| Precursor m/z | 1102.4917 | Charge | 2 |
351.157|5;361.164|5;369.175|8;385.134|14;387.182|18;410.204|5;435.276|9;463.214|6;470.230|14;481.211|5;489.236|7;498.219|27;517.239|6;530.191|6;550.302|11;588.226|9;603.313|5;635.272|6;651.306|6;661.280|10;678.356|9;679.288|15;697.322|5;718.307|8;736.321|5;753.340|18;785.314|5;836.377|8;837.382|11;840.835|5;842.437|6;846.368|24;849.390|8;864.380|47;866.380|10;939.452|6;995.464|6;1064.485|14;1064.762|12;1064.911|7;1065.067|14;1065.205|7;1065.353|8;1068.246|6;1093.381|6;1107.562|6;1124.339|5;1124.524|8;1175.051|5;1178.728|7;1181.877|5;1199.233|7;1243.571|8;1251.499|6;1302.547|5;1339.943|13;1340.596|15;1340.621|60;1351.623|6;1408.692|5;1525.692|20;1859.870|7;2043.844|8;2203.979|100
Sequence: ESEGLYGQPGDETYQDIFR [0.90]
Modified residues: none; Chemical formula: C96H138N24O36; Precursor mass error: -0.8 ppm; Matched intensity: 51%; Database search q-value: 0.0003; Protein match: Arf-GAP with coiled-coil, ANK repeat and PH domain-containing protein 2 (ACAP2, Q15057); Organism: Homo sapiens; Order not shown by the fragments: E1-Y6, G10-Y14, I17-R19
Fragment annotation: y3 at 435.276, y4 at 550.302, y5 at 678.356, y10 at 1243.571, y11 at 1340.621, y13 at 1525.692, b6 at 679.288, b7 at 736.321, b8 at 864.380, y14-NH3++ at 836.377, b4-H2O at 385.134, b5-H2O at 498.219, b6-H2O at 661.280, b7-H2O at 718.307, b8-H2O at 846.368, a6 at 651.306, p at 2203.979

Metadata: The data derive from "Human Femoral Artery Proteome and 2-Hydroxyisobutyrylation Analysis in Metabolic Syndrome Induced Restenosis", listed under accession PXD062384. Derived from Homo sapiens. Digestion: trypsin. Acquisition was done on timsTOF Pro. These are deconvoluted peaks, so an ion of higher charge, the precursor included, can appear at its 1+ m/z.